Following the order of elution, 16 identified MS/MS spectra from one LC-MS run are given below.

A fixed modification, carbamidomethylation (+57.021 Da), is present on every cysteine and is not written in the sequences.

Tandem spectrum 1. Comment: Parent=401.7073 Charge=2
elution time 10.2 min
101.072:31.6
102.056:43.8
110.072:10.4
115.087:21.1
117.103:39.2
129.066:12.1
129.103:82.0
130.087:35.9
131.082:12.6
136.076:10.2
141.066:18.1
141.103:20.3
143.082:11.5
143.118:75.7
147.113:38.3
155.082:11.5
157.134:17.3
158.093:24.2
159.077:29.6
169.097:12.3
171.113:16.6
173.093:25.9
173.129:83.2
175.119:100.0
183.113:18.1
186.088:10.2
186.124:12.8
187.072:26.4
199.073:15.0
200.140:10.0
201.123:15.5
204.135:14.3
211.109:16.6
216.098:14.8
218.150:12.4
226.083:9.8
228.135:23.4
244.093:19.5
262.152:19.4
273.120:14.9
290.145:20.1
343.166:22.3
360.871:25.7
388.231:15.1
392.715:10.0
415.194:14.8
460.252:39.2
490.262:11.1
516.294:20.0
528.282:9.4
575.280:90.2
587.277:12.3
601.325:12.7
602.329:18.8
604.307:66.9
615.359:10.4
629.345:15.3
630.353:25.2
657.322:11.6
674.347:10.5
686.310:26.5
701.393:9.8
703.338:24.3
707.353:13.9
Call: VQDAVDR
How sure: almost certain, 98%
Runners-up: none
Formula: C32H55N11O13; Error: +2.4 ppm
Ions assigned: y1+ (175.119), y2+ (290.145), y4+ (460.252), y5+ (575.280), y6+ (703.338), b2+ (228.135), b3+ (343.166), y1-NH3+ (158.093), y2-NH3+ (273.120), y6-NH3+ (686.310), b2-NH3+ (211.109), a2+ (200.140), immonium Q (101.072)

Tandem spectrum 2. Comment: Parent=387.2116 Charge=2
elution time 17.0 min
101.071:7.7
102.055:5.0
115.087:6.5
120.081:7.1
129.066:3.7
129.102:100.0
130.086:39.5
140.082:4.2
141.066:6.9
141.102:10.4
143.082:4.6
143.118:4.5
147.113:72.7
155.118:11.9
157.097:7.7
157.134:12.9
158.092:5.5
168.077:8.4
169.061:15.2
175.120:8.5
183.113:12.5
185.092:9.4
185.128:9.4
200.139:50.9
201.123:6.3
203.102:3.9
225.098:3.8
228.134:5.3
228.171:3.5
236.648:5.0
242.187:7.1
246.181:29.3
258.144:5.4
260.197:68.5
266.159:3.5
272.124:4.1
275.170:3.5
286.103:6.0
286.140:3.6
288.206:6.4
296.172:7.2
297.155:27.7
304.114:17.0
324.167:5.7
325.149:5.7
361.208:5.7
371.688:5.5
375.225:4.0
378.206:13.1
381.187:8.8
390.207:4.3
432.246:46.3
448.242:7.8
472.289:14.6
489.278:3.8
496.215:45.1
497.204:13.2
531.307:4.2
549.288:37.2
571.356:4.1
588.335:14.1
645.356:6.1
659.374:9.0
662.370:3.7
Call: QGGVGDLK
How sure: almost certain, 99%
Runners-up: none
Formula: C32H56N10O12; Error: +0.9 ppm
Ions assigned: y1+ (147.113), y2+ (260.197), y3+ (375.225), y4+ (432.246), y5++ (266.159), y6+ (588.335), y7+ (645.356), y1-H2O+ (129.102), y1-NH3+ (130.086), y2-H2O+ (242.187), b2-H2O+ (168.077), b2-NH3+ (169.061), b3-H2O+ (225.098), b4-H2O+ (324.167), b4-NH3+ (325.149), b5-H2O+ (381.187), b6-H2O+ (496.215), b6-NH3+ (497.204), a1+ (101.071), a2+ (158.092), parent-H2O++ (378.206), internal GV (157.097), internal VGD (272.124), internal GDL (286.140)

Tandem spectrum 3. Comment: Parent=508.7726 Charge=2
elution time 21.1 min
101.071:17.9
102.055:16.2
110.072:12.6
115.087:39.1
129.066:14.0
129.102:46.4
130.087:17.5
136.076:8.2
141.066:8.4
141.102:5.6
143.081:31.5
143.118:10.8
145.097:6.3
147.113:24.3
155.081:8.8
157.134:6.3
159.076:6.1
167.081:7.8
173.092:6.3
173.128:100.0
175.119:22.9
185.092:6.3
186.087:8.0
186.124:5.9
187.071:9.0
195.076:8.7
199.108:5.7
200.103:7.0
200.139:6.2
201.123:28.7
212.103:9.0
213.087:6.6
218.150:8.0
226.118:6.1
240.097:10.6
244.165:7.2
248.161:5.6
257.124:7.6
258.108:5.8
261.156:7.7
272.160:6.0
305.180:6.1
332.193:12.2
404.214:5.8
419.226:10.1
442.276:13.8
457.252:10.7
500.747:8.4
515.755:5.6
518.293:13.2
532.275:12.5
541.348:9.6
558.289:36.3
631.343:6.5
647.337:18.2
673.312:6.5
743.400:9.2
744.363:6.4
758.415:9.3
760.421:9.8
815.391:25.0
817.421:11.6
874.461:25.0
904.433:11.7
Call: AAGGLEVNSAK
How sure: almost certain, 99%
Runners-up: none
Formula: C42H73N13O16; Error: +0.8 ppm
Ions assigned: y1+ (147.113), y2+ (218.150), y3+ (305.180), y4+ (419.226), y5+ (518.293), y6+ (647.337), y7+ (760.421), y9+ (874.461), b2+ (143.081), b3+ (200.103), b4+ (257.124), y1-H2O+ (129.102), y1-NH3+ (130.087), y2-H2O+ (200.139), y2-NH3+ (201.123), y7-NH3+ (743.400), a2+ (115.087), internal AGG (186.087), immonium E (102.055)
Likely interfering peptide: SIAADPEAGGK (2+, m/z 508.26): y3+ (261.156), b3+ (272.160), y4+ (332.193), y6+ (558.289), y7+ (673.312), y9+ (815.391)

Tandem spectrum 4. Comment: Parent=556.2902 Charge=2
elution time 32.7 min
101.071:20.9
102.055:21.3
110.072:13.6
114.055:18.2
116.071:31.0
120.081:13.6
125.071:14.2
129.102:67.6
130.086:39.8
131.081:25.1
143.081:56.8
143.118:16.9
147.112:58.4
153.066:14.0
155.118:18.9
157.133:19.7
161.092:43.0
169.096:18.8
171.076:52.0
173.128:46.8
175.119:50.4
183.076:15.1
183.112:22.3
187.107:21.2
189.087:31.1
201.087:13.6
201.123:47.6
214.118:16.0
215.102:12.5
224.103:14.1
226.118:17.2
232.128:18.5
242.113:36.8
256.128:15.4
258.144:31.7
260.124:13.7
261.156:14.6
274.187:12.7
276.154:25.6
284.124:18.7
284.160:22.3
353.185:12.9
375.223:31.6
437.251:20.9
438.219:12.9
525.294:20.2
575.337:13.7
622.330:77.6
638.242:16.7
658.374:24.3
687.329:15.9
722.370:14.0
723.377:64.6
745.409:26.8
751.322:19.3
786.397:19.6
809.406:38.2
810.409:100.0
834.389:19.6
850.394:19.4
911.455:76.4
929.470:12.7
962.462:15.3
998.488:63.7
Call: LSTSTGQYVR
How sure: almost certain, 99%
Runners-up: none
Formula: C47H78N14O17; Error: -1.0 ppm
Ions assigned: y1+ (175.119), y2+ (274.187), y3+ (437.251), y5+ (622.330), y6+ (723.377), y7+ (810.409), y8+ (911.455), y9+ (998.488), b2+ (201.123), y6-H2O++ (353.185), b2-H2O+ (183.112), b3-H2O+ (284.160), a2+ (173.128), immonium Q (101.071)

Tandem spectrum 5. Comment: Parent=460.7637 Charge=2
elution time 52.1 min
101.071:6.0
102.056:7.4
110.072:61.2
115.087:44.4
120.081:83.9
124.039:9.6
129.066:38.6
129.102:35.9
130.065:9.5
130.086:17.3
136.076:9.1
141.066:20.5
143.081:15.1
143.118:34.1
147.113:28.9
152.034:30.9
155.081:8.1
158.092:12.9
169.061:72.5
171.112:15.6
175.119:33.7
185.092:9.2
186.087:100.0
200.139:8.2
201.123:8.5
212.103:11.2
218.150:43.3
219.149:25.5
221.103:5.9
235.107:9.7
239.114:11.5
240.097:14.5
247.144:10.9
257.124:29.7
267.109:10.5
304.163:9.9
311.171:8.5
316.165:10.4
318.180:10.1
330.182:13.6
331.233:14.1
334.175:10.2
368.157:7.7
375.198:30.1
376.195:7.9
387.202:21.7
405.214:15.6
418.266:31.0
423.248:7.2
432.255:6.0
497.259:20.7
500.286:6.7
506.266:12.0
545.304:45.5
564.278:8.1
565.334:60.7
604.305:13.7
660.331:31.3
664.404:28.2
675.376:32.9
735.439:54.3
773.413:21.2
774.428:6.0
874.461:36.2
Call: GQAVFSIAK
How sure: almost certain, 99%
Runners-up: none
Formula: C42H69N11O12; Error: +0.1 ppm
Ions assigned: y1+ (147.113), y2+ (218.150), y3+ (331.233), y4+ (418.266), y5+ (565.334), y6+ (664.404), y7+ (735.439), y8++ (432.255), b2+ (186.087), b3+ (257.124), y1-H2O+ (129.102), y1-NH3+ (130.086), y2-H2O+ (200.139), y2-NH3+ (201.123), y8-H2O++ (423.248), b2-NH3+ (169.061), b3-H2O+ (239.114), b3-NH3+ (240.097), a2+ (158.092), internal AV-CO (143.118), internal AV (171.112), internal VF-CO (219.149), internal FS (235.107), internal VF (247.144), internal VFS-H2O (316.165), internal AVF (318.180), internal VFS (334.175), internal AVFS (405.214), immonium Q (101.071), immonium F (120.081)

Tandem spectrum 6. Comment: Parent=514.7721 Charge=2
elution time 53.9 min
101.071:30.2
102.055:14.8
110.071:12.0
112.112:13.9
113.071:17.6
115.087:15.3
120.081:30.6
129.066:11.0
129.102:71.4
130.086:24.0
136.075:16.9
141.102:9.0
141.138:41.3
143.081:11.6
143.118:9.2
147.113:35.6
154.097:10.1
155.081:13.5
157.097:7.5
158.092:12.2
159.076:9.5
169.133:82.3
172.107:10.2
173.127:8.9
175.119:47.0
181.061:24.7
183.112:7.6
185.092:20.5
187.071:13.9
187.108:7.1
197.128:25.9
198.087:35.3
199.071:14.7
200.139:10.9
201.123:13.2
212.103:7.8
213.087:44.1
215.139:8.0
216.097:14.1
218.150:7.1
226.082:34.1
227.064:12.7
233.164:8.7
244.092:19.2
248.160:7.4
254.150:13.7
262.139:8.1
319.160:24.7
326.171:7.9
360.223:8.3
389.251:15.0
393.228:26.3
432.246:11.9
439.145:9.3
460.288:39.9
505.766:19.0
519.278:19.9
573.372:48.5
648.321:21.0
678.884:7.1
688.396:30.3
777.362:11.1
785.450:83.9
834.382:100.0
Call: QDPDLATLR
How sure: almost certain, 99%
Runners-up: none
Formula: C43H73N13O16; Error: -0.2 ppm
Ions assigned: y1+ (175.119), y3+ (389.251), y4+ (460.288), y5+ (573.372), y6+ (688.396), y7+ (785.450), y7++ (393.228), b2+ (244.092), y1-NH3+ (158.092), b2-H2O+ (226.082), b2-NH3+ (227.064), b4-NH3+ (439.145), a1+ (101.071), a2+ (216.097), parent-H2O++ (505.766), internal PDL (326.171)

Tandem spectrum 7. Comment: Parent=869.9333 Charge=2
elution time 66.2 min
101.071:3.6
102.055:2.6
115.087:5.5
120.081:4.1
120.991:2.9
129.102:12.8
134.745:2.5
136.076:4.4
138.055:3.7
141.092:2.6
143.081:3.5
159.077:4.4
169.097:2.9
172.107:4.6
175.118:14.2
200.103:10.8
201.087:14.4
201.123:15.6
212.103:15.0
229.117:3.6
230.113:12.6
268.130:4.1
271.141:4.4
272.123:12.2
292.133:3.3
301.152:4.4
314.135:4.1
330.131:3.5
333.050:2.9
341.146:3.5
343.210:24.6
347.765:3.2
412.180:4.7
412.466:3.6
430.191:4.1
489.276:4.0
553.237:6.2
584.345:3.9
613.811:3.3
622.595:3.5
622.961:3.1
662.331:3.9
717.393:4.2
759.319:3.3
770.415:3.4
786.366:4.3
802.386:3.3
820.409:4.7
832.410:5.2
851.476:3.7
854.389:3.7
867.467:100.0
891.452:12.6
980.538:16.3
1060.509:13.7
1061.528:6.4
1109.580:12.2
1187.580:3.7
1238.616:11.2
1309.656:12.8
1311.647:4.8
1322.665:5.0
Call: ASAAEAEELPGEAAVPAR
How sure: almost certain, 99%
Runners-up: none
Formula: C73H119N21O28; Error: -0.7 ppm
Ions assigned: y1+ (175.118), y3+ (343.210), y6+ (584.345), y8+ (770.415), y9+ (867.467), y10+ (980.538), y11+ (1109.580), y12+ (1238.616), y13+ (1309.656), b2+ (159.077), b3+ (230.113), b4+ (301.152), b5+ (430.191), b8+ (759.319), b3-H2O+ (212.103), b5-H2O+ (412.180), b9-H2O+ (854.389), internal AA-CO (115.087), internal AA (143.081), internal PA (169.097), internal AE (201.087), internal AAE (272.123), internal EAE (330.131), immonium E (102.055)

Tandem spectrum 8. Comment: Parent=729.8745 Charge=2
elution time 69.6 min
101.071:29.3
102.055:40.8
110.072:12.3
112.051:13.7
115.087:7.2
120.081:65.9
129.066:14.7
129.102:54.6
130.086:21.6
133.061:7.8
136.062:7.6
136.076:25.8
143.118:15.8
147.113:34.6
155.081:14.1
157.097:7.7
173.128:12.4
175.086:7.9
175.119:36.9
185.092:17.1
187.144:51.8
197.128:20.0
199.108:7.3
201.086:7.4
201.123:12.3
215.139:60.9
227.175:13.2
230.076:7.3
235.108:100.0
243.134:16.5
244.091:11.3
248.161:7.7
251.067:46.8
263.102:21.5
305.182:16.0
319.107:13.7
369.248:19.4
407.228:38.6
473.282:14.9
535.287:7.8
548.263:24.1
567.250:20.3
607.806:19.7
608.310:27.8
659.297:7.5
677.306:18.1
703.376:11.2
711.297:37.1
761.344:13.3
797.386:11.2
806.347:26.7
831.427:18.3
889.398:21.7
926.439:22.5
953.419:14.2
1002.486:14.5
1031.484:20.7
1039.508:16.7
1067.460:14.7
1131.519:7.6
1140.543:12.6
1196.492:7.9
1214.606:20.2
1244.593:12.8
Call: TLLEIQQEEAER
How sure: almost certain, 99%
Runners-up: none
Formula: C61H103N17O24; Error: -1.2 ppm
Ions assigned: y1+ (175.119), y6+ (761.344), y7+ (889.398), y8+ (1002.486), y9+ (1131.519), y10+ (1244.593), b2+ (215.139), b2-H2O+ (197.128), a2+ (187.144), immonium Q (101.071), immonium E (102.055)

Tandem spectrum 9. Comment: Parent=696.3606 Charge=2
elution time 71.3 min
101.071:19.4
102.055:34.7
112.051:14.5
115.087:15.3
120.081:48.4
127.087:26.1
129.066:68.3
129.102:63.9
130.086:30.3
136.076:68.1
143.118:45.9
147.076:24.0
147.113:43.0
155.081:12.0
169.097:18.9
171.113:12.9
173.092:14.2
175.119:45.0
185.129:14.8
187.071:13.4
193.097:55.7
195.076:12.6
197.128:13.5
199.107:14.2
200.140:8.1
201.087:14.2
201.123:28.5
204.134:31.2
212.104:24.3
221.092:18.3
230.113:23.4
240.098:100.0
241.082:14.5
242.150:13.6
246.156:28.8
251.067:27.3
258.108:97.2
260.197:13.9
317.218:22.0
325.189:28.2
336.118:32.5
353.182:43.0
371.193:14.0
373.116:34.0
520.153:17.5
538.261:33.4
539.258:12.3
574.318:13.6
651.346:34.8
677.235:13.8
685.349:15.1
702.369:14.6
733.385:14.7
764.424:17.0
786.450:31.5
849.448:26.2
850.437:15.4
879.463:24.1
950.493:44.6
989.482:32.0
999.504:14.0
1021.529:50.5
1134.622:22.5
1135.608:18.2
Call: EQIATFQQELGK
How sure: almost certain, 99%
Runners-up: none
Formula: C61H98N16O21; Error: -1.9 ppm
Ions assigned: y1+ (147.113), y2+ (204.134), y3+ (317.218), y5+ (574.318), y7+ (849.448), y8+ (950.493), y9+ (1021.529), y10+ (1134.622), b2+ (258.108), b3+ (371.193), y1-H2O+ (129.102), y1-NH3+ (130.086), y6-NH3+ (685.349), b2-H2O+ (240.098), b2-NH3+ (241.082), b3-H2O+ (353.182), a1+ (102.055), a2+ (230.113), immonium Q (101.071), immonium F (120.081)

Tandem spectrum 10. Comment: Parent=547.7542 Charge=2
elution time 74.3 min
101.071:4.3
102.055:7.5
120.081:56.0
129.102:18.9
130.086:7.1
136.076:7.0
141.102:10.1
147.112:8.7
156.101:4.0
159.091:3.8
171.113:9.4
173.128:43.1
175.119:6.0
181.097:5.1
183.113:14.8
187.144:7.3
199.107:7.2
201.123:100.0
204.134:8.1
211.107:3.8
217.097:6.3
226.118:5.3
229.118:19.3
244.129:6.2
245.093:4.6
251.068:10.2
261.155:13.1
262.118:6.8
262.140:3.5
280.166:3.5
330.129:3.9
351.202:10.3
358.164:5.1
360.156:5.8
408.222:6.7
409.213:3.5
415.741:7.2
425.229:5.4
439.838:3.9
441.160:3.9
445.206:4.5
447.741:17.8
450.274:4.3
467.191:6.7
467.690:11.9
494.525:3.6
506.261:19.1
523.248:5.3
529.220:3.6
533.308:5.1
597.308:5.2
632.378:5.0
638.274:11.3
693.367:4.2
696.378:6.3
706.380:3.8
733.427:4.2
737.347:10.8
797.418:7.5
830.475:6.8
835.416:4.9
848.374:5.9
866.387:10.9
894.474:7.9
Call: DLEVDDFNK
How sure: almost certain, 99%
Runners-up: none
Formula: C47H71N11O19; Error: +1.0 ppm
Ions assigned: y1+ (147.112), y2+ (261.155), y3+ (408.222), y4+ (523.248), y5+ (638.274), y6+ (737.347), y7+ (866.387), b2+ (229.118), b3+ (358.164), y1-H2O+ (129.102), y1-NH3+ (130.086), y2-NH3+ (244.129), y7-H2O+ (848.374), b2-H2O+ (211.107), a2+ (201.123), internal FN (262.118), internal VDD (330.129), immonium E (102.055), immonium F (120.081)

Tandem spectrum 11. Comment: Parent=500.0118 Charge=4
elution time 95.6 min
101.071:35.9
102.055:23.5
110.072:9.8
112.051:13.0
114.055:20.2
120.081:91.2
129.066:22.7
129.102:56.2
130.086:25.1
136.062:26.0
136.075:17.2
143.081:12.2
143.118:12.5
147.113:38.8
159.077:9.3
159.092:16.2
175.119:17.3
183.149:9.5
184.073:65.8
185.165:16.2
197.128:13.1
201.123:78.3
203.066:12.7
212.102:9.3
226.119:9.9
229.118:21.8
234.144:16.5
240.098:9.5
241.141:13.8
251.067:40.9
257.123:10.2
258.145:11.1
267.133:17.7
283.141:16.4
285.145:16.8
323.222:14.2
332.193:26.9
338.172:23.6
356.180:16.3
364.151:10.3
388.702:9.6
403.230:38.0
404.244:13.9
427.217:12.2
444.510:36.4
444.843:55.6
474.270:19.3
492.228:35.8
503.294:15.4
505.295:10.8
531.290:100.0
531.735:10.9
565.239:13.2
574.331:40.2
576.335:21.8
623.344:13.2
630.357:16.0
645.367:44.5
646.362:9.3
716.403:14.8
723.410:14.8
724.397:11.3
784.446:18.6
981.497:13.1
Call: (ac)-AGNKPITEQISDAVGAAGQK
How sure: almost certain, 99%
Runners-up: none
Formula: C84H141N25O31; Error: -2.2 ppm
Ions assigned: y1+ (147.113), y3+ (332.193), y4+ (403.230), y5+ (474.270), y6+ (531.290), y7+ (630.357), b1+ (114.055), b6+ (623.344), b7+ (724.397), b8++ (427.217), b9+ (981.497), y1-H2O+ (129.102), y1-NH3+ (130.086), y2-NH3+ (258.145), a2+ (143.081), a3+ (257.123), immonium Q (101.071), immonium E (102.055)

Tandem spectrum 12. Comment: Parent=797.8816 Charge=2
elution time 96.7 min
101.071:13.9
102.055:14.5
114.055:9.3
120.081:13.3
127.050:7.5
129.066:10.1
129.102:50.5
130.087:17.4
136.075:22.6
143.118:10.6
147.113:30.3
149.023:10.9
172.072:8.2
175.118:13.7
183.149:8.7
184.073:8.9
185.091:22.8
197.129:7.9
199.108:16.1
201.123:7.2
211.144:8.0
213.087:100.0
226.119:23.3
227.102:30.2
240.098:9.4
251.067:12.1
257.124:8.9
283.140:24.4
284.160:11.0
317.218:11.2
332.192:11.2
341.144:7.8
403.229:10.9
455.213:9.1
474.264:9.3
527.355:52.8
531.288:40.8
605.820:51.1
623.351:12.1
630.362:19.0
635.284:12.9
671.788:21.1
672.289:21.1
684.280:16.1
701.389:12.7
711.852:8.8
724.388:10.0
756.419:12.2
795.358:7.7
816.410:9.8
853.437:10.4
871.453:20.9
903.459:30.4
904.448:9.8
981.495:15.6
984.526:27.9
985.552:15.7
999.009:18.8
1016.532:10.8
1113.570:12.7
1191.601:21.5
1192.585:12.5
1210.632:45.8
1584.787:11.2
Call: GDPDPELDNDPLGLK
How sure: almost certain, 99%
Runners-up: none
Formula: C68H107N17O27; Error: -2.2 ppm
Ions assigned: y1+ (147.113), y3+ (317.218), y5+ (527.355), y7+ (756.419), y8+ (871.453), y9+ (984.526), y10+ (1113.570), y11+ (1210.632), y11++ (605.820), y13++ (711.852), y1-H2O+ (129.102), y1-NH3+ (130.087), y8-H2O+ (853.437), internal DPEL (455.213), internal PELDND (684.280), immonium E (102.055)

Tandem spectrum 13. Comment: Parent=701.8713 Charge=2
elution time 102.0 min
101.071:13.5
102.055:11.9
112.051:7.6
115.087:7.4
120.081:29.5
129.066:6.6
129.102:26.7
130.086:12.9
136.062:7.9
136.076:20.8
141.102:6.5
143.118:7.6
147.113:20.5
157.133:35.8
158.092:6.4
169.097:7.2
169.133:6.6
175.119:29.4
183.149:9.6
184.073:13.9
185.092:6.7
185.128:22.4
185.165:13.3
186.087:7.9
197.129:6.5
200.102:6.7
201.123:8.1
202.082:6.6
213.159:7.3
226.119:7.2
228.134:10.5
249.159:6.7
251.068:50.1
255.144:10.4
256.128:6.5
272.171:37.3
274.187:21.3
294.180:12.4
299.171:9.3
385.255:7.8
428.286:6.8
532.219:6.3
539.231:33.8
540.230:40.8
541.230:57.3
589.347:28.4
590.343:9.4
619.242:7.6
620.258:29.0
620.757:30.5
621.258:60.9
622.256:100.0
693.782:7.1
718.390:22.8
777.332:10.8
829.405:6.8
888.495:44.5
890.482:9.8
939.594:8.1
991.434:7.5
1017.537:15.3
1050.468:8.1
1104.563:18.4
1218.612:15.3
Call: ALNSEGLEGFIPR
How sure: almost certain, 99%
Runners-up: none
Formula: C62H99N17O20; Error: +2.0 ppm
Ions assigned: y1+ (175.119), y2+ (272.171), y3+ (385.255), y5+ (589.347), y6+ (718.390), y8+ (888.495), y9+ (1017.537), y10+ (1104.563), y11+ (1218.612), b2+ (185.128), b3+ (299.171), y1-NH3+ (158.092), y2-NH3+ (255.144), a2+ (157.133), immonium E (102.055), immonium F (120.081)

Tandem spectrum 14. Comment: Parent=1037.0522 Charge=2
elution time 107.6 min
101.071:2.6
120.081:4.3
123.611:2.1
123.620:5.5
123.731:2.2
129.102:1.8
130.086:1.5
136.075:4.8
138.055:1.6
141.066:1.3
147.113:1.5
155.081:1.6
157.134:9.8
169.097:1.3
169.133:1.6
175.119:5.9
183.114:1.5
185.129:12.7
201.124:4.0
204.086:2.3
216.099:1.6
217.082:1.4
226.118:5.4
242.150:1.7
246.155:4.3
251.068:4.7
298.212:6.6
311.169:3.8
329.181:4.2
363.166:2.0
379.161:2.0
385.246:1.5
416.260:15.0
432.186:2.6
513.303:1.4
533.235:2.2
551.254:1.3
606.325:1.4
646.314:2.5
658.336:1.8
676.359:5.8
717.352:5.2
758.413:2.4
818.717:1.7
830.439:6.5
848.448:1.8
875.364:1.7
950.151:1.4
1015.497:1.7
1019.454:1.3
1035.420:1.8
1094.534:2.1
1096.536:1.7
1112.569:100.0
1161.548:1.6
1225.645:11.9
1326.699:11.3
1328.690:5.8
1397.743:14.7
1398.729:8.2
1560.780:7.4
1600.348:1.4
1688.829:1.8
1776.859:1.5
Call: AILSQYATIPQENLDAVAR
How sure: almost certain, 99%
Runners-up: none
Formula: C91H149N25O30; Error: -0.2 ppm
Ions assigned: y1+ (175.119), y2+ (246.155), y4+ (416.260), y7+ (758.413), y9+ (1015.497), y10+ (1112.569), y11+ (1225.645), y12+ (1326.699), y13+ (1397.743), y14+ (1560.780), y15+ (1688.829), b2+ (185.129), b3+ (298.212), b4+ (385.246), b5+ (513.303), b6+ (676.359), b8+ (848.448), b8-H2O+ (830.439), a2+ (157.134), internal LS-H2O (183.114), internal LS (201.124), internal SQ (216.099), internal PQ (226.118), internal AVA (242.150), internal LSQ-H2O (311.169), internal LSQ (329.181), internal QYA (363.166), internal SQY (379.161), immonium Q (101.071), immonium Y (136.075)

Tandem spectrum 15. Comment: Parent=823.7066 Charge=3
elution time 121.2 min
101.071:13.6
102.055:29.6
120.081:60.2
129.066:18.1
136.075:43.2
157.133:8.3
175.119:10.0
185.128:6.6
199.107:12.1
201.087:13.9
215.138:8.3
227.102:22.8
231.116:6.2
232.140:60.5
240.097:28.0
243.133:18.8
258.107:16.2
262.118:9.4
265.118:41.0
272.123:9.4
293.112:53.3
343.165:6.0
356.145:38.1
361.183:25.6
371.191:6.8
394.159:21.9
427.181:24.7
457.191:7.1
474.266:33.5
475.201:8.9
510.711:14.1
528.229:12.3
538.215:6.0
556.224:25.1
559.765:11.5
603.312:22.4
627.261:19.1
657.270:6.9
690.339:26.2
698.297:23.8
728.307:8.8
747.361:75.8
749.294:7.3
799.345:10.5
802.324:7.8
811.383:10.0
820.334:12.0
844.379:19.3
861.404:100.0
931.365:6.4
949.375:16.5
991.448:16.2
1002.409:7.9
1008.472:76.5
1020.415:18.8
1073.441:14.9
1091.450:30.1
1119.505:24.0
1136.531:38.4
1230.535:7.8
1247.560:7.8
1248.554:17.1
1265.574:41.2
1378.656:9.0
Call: YETPEEAEAAIEQFNGSELEGR
How sure: almost certain, 99%
Runners-up: none
Formula: C105H157N27O42; Error: +0.0 ppm
Ions assigned: y1+ (175.119), y2+ (232.140), y3+ (361.183), y4+ (474.266), y5+ (603.312), y6+ (690.339), y7+ (747.361), y8+ (861.404), y9+ (1008.472), y10+ (1136.531), y11+ (1265.574), y12+ (1378.656), b2+ (293.112), b3+ (394.159), b6+ (749.294), b7+ (820.334), b8+ (949.375), b9+ (1020.415), b10+ (1091.450), y8-NH3+ (844.379), y9-NH3+ (991.448), y10-NH3+ (1119.505), y10-H2O++ (559.765), y11-H2O+ (1247.560), y11-NH3+ (1248.554), b7-H2O+ (802.324), b8-H2O+ (931.365), b9-H2O+ (1002.409), b10-H2O+ (1073.441), a2+ (265.118), internal AI-CO (157.133), internal AI (185.128), internal TP (199.107), internal EA (201.087), internal IE-CO (215.138), internal PE (227.102), internal EQ-H2O (240.097), internal IE (243.133), internal EQ (258.107), internal FN (262.118), internal AEA (272.123), internal PEE (356.145), internal IEQ (371.191), internal PEEA (427.181), internal ETPE (457.191), internal PEEAE (556.224), internal PEEAEA (627.261), immonium Q (101.071), immonium E (102.055), immonium F (120.081), immonium Y (136.075)

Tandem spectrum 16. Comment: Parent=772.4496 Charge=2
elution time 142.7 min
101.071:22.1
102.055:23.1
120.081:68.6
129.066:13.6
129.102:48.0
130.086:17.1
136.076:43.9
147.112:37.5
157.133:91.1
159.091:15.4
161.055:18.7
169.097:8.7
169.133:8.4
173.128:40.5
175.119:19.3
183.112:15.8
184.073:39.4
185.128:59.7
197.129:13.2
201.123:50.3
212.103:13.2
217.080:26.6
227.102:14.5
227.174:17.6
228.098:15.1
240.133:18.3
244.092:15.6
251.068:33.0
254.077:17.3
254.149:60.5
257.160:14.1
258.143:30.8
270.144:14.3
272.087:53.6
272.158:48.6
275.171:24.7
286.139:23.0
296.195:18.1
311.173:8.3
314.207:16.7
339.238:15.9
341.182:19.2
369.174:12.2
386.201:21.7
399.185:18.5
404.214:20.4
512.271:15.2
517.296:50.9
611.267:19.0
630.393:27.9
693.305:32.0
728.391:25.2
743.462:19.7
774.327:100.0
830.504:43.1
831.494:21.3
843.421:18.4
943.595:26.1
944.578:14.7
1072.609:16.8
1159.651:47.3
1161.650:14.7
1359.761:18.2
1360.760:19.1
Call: ALSLSEISLLLEQK
How sure: almost certain, 99%
Runners-up: none
Formula: C69H122N16O23; Error: -1.4 ppm
Ions assigned: y1+ (147.112), y2+ (275.171), y3+ (404.214), y4+ (517.296), y5+ (630.393), y6+ (743.462), y7+ (830.504), y8+ (943.595), y9+ (1072.609), y10+ (1159.651), y12+ (1359.761), b2+ (185.128), b3+ (272.158), y1-H2O+ (129.102), y1-NH3+ (130.086), y2-H2O+ (257.160), y2-NH3+ (258.143), y3-H2O+ (386.201), b3-H2O+ (254.149), a2+ (157.133), internal LSL-H2O (296.195), internal LSL (314.207), immonium Q (101.071), immonium E (102.055), y12+ M+1 (1360.760)

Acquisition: Organism of origin: Chlorella vulgaris. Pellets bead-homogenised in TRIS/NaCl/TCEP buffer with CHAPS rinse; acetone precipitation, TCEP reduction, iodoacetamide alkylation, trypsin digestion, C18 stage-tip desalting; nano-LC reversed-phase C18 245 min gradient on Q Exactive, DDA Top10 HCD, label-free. Recorded for this sample: material: whole cells; treatment: spark discharge; extract: pellet; time: directly processed. Digestion: trypsin. Data were collected with HCD fragmentation on Q Exactive.